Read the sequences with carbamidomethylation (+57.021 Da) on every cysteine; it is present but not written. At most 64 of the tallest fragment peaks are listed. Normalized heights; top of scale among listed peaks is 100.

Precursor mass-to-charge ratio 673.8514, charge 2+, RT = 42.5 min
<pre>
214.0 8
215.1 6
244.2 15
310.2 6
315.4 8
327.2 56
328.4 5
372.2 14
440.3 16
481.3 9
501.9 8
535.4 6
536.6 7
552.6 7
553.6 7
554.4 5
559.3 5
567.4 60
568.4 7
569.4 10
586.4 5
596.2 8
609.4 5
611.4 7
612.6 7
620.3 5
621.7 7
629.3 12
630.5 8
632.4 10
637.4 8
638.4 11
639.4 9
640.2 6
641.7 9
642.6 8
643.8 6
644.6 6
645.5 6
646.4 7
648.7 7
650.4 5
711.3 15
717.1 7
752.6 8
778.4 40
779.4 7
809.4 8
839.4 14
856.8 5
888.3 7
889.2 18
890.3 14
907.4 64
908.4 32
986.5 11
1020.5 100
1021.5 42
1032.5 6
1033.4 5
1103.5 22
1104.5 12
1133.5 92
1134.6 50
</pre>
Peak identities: y2 (244.2) | y3 (315.4) | y4 (372.2) | y5 (535.4) | y6 (650.4) | y7 (778.4) | y8 (907.4) | y9 (1020.5) | y10 (1133.5) | y10^2 (567.4) | b2 (214.0) | b3 (327.2) | b4 (440.3) | b5 (569.4) | b9 (1032.5) | b10 (1103.5) | b3-17 (310.2) | y7 M+1 (779.4) | y8 M+1 (908.4) | y9 M+1 (1021.5) | b10 M+1 (1104.5) | y10 M+1 (1134.6)
Candidate: NVIIEQS(fo)YGAPK
Confidence: 0.90
PTMs: formylation on S7 | Mass error: +0.3 ppm | Matched intensity: 66% | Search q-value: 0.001 | Order taken from the database: N1-V2, P11-K12

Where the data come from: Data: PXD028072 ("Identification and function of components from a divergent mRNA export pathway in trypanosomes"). The sample was taken from Trypanosoma cruzi Dm28c. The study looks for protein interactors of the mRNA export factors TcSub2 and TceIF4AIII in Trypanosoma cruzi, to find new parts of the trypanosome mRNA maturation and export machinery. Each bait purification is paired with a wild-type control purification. The sample: strain: Dm28c; treatment: pull-down bait TcSub2. Proteolysis was carried out with trypsin. Analysis was carried out on LTQ Orbitrap XL ETD. Fragments were measured at unit resolution, so match them within 0.5 m/z.